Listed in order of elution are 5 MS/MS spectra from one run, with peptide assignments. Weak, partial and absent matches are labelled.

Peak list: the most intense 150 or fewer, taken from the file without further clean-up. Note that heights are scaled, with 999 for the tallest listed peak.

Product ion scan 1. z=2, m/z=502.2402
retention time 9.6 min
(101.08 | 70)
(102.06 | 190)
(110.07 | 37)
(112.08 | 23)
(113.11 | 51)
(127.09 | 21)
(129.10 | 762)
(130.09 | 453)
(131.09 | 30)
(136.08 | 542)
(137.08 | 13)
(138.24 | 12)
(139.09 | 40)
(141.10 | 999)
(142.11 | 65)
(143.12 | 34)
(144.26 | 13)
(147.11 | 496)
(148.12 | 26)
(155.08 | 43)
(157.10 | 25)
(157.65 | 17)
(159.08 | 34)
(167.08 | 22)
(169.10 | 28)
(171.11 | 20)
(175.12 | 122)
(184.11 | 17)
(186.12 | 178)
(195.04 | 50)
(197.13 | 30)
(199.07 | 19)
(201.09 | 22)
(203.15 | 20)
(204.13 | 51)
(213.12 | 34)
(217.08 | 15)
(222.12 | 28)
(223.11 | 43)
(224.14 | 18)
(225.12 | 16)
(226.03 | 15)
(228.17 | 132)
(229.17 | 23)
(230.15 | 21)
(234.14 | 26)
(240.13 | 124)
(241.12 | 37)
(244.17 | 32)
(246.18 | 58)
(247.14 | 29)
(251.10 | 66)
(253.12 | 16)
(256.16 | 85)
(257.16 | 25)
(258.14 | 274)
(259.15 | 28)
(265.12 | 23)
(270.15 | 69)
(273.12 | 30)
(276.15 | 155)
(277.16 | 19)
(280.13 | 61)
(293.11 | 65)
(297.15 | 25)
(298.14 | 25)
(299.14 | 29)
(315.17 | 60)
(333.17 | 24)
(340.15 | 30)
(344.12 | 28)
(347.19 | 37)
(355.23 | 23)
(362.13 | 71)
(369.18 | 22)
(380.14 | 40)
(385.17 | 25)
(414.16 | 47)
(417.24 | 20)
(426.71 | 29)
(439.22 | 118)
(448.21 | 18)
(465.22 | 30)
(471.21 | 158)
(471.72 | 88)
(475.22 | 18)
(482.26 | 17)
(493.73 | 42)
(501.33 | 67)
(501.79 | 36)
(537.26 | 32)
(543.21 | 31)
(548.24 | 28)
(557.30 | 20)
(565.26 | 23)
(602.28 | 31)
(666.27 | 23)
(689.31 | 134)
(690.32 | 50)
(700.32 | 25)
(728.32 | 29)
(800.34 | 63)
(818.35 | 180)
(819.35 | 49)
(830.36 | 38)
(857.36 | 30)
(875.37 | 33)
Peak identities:
147.11	y1 +K
276.15	y2 +E
439.22	y3 +Y
602.28	y4 +Y
689.31	y5 +S
818.35	y6 +E
186.12	b1 +[+57.0215]-K
315.17	b2 +E
565.26	b4 +SY
728.32	b5 +Y
857.36	b6 +E
129.10	y1-H2O
130.09	y1-NH3
258.14	y2-H2O
800.34	y6-H2O
297.15	b2-H2O
298.14	b2-NH3
385.17	b3-NH3
548.24	b4-NH3
537.26	a4
493.73	precursor-NH3(2+)
362.13	int ESY-H2O
380.14	int ESY
414.16	int SYY
543.21	int ESYY
102.06	imm E
136.08	imm Y
131.09	y1-NH3 M+1
137.08	imm Y M+1
148.12	y1 M+1
259.15	y2-H2O M+1
277.16	y2 M+1
690.32	y5 M+1
819.35	y6 M+1
Best match: [+57.0215]-KESYYEK, 60% / K[+57.0215]ESYYEK, 15%

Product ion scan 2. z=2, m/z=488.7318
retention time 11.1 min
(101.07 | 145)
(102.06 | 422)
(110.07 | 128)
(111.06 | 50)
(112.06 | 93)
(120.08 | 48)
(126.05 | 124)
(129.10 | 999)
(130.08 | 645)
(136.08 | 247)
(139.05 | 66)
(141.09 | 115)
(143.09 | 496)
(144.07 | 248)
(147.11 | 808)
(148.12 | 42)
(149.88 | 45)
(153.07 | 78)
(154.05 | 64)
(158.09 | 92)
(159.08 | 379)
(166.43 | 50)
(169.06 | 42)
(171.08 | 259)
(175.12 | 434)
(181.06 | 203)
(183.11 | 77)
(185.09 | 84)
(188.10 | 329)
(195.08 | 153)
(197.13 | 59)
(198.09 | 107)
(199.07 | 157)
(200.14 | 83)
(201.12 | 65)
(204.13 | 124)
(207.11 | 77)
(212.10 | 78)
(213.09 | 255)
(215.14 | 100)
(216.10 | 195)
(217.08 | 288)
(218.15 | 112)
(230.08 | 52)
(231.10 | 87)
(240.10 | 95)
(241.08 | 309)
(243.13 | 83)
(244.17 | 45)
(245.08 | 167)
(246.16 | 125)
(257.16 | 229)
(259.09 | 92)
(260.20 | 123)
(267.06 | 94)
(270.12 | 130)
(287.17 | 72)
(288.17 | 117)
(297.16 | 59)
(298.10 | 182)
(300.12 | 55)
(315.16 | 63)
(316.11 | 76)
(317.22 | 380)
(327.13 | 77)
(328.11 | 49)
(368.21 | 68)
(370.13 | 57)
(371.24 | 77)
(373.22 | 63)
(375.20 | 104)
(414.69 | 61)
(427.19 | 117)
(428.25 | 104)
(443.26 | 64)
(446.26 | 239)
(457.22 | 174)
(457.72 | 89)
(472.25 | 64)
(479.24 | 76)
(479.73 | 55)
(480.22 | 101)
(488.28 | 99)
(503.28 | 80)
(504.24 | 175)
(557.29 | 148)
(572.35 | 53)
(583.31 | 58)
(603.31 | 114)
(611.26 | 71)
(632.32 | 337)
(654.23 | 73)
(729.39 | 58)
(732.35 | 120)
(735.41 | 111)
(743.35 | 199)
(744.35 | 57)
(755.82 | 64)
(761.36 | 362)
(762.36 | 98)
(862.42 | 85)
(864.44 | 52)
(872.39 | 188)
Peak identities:
147.11	y1 +K
260.20	y2 +L
317.22	y3 +G
446.26	y4 +E
632.32	y5 +E[+57.0215]
761.36	y6 +E
862.42	y7 +T
216.10	b2 +NT
428.25	y4-H2O
743.35	y6-H2O
198.09	b2-H2O
199.07	b2-NH3
327.13	b3-H2O
328.11	b3-NH3
188.10	a2
479.73	precursor-H2O(2+)
480.22	precursor-NH3(2+)
102.06	imm E
148.12	y1 M+1
744.35	y6-H2O M+1
762.36	y6 M+1
Best match: NTEE[+57.0215]EGLK, 70%

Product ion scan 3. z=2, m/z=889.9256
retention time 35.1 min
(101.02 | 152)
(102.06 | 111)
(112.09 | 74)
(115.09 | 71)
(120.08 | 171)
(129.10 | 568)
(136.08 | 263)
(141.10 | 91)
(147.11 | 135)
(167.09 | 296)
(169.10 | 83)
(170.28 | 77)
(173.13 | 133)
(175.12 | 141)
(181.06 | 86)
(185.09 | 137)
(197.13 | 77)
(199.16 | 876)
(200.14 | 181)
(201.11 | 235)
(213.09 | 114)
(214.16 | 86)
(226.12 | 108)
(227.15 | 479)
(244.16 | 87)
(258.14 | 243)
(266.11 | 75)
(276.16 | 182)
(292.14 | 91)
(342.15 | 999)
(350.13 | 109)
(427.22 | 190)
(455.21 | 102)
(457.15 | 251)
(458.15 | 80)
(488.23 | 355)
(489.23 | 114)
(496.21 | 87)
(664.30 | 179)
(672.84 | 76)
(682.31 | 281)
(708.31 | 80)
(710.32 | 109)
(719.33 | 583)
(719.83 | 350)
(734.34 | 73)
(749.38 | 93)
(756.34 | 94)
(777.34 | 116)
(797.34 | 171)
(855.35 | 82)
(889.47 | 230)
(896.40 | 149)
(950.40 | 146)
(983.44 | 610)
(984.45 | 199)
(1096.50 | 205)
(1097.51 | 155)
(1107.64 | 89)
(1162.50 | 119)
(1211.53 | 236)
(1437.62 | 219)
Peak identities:
147.11	y1 +K
276.16	y2 +E
488.23	y4 +PD
682.31	y5 +H[+57.0215]
797.34	y6 +D
896.40	y7 +V
983.44	y8 +S
1096.50	y9 +I
1211.53	y10 +D
1437.62	y12 +PE
719.33	y12(2+)
129.10	y1-H2O
258.14	y2-H2O
664.30	y5-H2O
710.32	y12-H2O(2+)
455.21	int LDPE
457.15	int DPED
496.21	int SVDH[+57.0215]
102.06	imm E
458.15	int DPED M+1
489.23	y4 M+1
719.83	y12(2+) M+1
984.45	y8 M+1
1097.51	y9 M+1
Best match: LLDPEDISVDH[+57.0215]PDEK, 75%

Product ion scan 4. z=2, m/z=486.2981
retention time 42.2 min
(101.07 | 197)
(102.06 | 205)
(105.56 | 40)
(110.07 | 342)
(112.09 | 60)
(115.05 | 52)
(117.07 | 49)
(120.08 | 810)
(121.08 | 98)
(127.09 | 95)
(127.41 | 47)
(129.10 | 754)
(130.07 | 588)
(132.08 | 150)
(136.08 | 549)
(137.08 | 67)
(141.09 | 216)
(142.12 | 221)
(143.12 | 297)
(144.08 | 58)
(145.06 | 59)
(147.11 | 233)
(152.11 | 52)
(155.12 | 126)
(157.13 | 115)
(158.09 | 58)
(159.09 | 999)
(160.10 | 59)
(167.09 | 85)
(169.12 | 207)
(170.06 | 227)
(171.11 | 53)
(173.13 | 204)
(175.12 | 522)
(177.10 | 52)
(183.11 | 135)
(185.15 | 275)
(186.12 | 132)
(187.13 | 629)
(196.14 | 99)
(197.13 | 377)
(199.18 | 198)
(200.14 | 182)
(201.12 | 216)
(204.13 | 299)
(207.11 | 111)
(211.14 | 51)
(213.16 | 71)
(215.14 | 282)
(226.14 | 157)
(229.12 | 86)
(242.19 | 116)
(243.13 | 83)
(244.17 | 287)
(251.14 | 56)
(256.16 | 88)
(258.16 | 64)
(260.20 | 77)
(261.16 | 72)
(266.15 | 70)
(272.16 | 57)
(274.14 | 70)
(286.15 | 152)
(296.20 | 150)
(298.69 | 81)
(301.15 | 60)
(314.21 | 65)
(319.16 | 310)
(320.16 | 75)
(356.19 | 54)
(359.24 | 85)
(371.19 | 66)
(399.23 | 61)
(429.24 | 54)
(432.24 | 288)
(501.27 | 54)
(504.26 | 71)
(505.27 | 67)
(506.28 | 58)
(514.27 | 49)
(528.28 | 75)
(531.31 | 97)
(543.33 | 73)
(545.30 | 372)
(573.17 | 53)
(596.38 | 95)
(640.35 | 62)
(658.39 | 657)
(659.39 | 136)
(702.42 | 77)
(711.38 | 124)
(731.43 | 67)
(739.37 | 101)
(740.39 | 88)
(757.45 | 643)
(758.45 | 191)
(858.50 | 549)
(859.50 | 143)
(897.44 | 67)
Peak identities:
175.12	y1 +R
359.24	y3 +AL
545.30	y4 +E[+57.0215]
658.39	y5 +L
757.45	y6 +V
858.50	y7 +T
215.14	b2 +IT
314.21	b3 +V
158.09	y1-NH3
528.28	y4-NH3
197.13	b2-H2O
296.20	b3-H2O
371.19	int LE[+57.0215]A
112.09	imm R-NH3
659.39	y5 M+1
758.45	y6 M+1
859.50	y7 M+1
Best match: ITVLE[+57.0215]ALR, 90%
Modifications: carbamidomethylation on E5; Precursor error: +0.5 ppm; Share of listed intensity explained: 25%; Backbone bonds with an ion: 6 of 7

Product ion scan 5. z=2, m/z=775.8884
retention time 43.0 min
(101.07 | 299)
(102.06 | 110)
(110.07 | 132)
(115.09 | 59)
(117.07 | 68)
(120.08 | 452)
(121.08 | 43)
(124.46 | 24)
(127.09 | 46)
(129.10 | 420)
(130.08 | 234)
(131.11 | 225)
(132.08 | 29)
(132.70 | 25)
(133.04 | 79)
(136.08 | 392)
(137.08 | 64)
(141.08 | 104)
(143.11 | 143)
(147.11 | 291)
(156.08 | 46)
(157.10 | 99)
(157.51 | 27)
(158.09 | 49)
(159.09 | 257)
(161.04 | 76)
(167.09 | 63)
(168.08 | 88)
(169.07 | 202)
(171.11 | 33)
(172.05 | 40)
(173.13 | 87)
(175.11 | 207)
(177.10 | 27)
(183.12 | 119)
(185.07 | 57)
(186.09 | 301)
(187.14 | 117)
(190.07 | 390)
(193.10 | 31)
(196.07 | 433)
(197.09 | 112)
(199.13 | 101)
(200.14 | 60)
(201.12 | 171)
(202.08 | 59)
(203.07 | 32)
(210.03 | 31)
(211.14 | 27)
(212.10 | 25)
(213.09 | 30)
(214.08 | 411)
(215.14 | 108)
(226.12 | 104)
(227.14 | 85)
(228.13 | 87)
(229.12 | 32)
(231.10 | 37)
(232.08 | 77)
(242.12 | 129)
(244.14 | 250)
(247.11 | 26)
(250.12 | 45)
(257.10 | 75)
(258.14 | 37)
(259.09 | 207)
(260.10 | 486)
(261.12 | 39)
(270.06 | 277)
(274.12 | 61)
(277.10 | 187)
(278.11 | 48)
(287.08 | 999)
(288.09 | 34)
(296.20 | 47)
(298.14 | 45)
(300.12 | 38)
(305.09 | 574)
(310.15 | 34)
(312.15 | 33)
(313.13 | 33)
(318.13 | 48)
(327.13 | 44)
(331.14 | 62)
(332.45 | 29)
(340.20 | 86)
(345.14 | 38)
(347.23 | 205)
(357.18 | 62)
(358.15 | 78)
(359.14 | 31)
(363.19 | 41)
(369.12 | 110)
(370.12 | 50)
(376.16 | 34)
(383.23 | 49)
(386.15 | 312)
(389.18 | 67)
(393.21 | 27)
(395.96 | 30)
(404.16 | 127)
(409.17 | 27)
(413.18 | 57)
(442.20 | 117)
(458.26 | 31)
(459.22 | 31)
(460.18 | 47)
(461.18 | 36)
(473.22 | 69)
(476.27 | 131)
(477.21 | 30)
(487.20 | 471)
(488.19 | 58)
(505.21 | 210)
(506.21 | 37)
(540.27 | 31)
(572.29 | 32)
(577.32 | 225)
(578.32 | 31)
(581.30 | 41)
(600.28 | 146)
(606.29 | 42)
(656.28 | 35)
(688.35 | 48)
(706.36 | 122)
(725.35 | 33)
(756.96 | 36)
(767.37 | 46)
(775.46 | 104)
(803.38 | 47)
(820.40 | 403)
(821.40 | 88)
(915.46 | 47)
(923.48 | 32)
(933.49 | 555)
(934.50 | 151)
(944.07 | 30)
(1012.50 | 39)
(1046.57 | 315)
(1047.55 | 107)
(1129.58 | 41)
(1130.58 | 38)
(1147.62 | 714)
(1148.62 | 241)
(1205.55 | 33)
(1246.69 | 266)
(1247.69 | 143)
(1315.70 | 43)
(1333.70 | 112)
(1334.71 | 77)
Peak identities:
147.11	y1 +K
347.23	y3 +SL
476.27	y4 +E
577.32	y5 +T
706.36	y6 +E
820.40	y7 +N
933.49	y8 +L
1046.57	y9 +L
1147.62	y10 +T
1246.69	y11 +V
305.09	b2 +[+57.0215]-C[+57.0215]S
404.16	b3 +V
505.21	b4 +T
130.08	y1-NH3
458.26	y4-H2O
688.35	y6-H2O
803.38	y7-NH3
1315.70	y12-H2O
287.08	b2-H2O
386.15	b3-H2O
487.20	b4-H2O
600.28	b5-H2O
190.07	a1
277.10	a2
376.16	a3
477.21	a4
173.13	int VT-CO
200.14	int LN-CO
201.12	int VT
213.09	int ET-H2O
215.14	int TL
228.13	int LN
231.10	int ET
300.12	int TES-H2O
318.13	int TES
327.13	int NET-H2O
345.14	int NET
357.18	int LNE
102.06	imm E
133.04	imm C(cam)
288.09	b2-H2O M+1
506.21	b4 M+1
578.32	y5 M+1
934.50	y8 M+1
1148.62	y10 M+1
1247.69	y11 M+1
Best match: [+57.0215]-C[+57.0215]SVTLLNETESLK, 75%

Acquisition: Organism(s): Homo sapiens. The study maps the protein interaction partners of the poorly characterised human protein C3orf33. U2OS cells stably expressing C3orf33 with an N-terminal or C-terminal 3xFlag tag were used for anti-Flag affinity purification followed by mass spectrometry. Conditions of this sample: strain: U2OS; material: cells; genotype: stable expression of 3xFlag-tagged C3orf33; treatment: anti-Flag affinity purification; medium: DMEM high glucose with 10% FBS; extract: anti-Flag bead eluate (3xFlag peptide competition). The digesting enzyme was trypsin. The data come from Q Exactive.